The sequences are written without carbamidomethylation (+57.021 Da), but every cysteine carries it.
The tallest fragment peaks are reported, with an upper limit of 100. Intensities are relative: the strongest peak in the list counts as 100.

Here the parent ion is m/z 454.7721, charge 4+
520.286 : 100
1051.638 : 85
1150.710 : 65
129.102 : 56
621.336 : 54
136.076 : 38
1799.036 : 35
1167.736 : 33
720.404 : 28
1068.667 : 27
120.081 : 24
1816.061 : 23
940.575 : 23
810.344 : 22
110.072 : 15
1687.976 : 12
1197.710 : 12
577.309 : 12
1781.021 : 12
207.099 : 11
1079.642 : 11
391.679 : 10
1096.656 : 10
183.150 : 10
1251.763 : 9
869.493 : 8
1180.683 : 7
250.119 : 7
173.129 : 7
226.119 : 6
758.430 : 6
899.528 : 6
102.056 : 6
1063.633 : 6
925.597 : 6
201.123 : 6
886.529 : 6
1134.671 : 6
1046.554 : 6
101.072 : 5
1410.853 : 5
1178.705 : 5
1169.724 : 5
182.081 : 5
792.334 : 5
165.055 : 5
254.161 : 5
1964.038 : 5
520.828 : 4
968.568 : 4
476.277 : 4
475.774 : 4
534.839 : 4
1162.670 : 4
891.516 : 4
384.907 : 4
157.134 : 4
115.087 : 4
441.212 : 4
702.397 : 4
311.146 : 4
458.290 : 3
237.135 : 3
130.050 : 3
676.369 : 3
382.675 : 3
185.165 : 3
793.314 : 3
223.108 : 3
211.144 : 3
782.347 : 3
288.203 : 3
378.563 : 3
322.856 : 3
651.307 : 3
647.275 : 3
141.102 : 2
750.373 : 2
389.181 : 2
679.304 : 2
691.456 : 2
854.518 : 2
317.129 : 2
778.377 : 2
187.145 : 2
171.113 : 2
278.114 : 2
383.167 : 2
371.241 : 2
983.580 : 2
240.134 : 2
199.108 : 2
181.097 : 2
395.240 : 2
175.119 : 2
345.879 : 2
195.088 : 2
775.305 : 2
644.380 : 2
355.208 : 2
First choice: KNYPRVKPIVTPRFT (prob. 99%)
Precursor mass error: +4.1 ppm; Share of listed intensity explained: 38%; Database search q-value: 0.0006; Protein: Guanine deaminase (Gda, Q9R111); Location: 201-215; Measured neutral mass: 1815.059 Da; Residues whose order the peaks leave open: N2-Y3, P4-V6, P12-T15
Peak assignments:
102.06  y1-H2O
120.08  immonium F
136.08  immonium Y
226.12  b2-NH3
355.21  int TPR
389.18  b3-NH3
520.29  y4
621.34  y5
691.46  int PRVKPI
702.40  y6-H2O
720.40  y6
758.43  b6
869.49  b7-NH3
886.53  b7
983.58  b8
1068.67  a9
1079.64  b9-NH3
1096.66  b9
1178.71  b10-NH3
1410.85  y12
1687.98  y14
1816.06  p

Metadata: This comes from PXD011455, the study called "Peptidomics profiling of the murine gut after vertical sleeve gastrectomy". The sample was sourced from Mus musculus. The sample: extract: 80% acetonitrile supernatant, HLB solid phase extraction, reduced and alkylated peptides. Protease: none. Spectra from Q Exactive.